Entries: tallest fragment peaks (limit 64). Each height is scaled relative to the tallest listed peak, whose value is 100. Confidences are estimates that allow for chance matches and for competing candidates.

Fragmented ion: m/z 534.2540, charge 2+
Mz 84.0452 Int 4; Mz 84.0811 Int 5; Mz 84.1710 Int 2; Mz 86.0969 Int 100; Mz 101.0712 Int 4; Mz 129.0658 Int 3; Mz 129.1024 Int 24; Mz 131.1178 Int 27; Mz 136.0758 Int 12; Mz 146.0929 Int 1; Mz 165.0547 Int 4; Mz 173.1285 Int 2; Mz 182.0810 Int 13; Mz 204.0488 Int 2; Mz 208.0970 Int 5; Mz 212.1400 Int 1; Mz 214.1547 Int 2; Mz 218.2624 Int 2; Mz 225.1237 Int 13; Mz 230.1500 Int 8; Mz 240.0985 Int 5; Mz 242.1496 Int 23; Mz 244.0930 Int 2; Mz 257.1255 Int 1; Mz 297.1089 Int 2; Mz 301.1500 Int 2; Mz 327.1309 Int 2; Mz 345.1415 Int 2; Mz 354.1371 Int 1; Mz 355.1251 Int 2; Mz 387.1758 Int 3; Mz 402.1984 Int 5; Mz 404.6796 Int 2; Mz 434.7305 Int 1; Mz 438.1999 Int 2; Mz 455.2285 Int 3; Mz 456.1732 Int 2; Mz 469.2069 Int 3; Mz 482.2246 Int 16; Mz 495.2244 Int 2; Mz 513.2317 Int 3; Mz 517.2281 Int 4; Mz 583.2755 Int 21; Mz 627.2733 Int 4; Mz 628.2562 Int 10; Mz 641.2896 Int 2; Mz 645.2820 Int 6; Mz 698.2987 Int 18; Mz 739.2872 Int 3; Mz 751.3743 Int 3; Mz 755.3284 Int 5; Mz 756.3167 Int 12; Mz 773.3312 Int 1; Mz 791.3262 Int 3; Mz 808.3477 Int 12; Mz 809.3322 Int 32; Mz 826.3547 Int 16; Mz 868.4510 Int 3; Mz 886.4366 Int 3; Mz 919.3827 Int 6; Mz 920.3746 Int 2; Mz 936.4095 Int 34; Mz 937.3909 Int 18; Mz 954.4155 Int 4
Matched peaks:
182.0810,y(1)+ +Y
297.1089,y(2)+ +D
482.2246,y(4)+ +KG
583.2755,y(5)+ +T
698.2987,y(6)+ +D
826.3547,y(7)+ +Q
954.4155,y(8)+ +Q
242.1496,b(2)+ +IQ
808.3477,y(7)-H2O+
809.3322,y(7)-NH3+
404.6796,y(7)-H2O++
936.4095,y(8)-H2O+
937.3909,y(8)-NH3+
225.1237,b(2)-NH3+
214.1547,a(2)+
212.1400,internal TK-H2O
230.1500,internal TK
244.0930,internal QD
257.1255,internal QQ
301.1500,internal KGD
327.1309,internal QDT-H2O
345.1415,internal QDT
402.1984,internal DTKG
84.0452,immonium Q-NH3
84.0811,immonium K-NH3
86.0969,immonium L/I
101.0712,immonium Q
136.0758,immonium Y
Rank 1: IQQDTKGDY
Confidence in the match: 0.99
Molecular formula: C45H70N12O18; Matched intensity: 69%; Backbone bonds with an ion: 7 of 8; Observed mass: 1066.493 Da; Stretches of unproven order: K6-G7

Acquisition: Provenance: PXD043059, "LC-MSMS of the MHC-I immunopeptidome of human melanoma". The biological material was derived from Homo sapiens. Experimental condition: extract: MHC class I immunoprecipitated peptides. No protease was added before measurement. The instrument was orbitrap.